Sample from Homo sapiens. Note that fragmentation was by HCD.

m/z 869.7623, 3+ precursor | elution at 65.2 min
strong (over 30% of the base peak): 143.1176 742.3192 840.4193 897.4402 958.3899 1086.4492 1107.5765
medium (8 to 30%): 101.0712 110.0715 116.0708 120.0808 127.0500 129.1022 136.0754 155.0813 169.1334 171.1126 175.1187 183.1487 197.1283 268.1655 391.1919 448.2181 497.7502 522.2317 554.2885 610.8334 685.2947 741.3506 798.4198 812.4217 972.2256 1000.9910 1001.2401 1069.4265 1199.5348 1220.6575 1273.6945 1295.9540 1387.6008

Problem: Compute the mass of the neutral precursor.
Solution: The value is 2606.265 Da, the product of (m/z − 1.00728) and 3.

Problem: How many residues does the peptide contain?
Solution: It has 24 residues.

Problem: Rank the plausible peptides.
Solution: ERTEGPAVGPLISTLQSEGYMSER
Estimated probability: 99%
Other contenders: none

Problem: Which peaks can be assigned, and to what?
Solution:
143.1176: int AV-CO
958.3899: y8+
1086.4492: y9+
840.4193: b8+
897.4402: b9+
742.3192: y6+
1107.5765: b11+
1387.6008: y12+
741.3506: b7+
171.1126: int AV
1199.5348: y10+
522.2317: y4+
610.8334: b12++
175.1187: y1+
268.1655: int PAV
391.1919: y3+
554.2885: b11++
497.7502: b10++
1220.6575: b12+
1069.4265: y9-NH3+
155.0813: int GP
101.0712: imm(Q)
812.4217: a8+
685.2947: y5+
136.0754: imm(Y)

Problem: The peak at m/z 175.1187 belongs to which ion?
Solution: The peak at m/z 175.1187 belongs to y1+, i.e. the last residue (R), charge 1+.

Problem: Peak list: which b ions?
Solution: b7, b8, b9, b10, b11 and b12.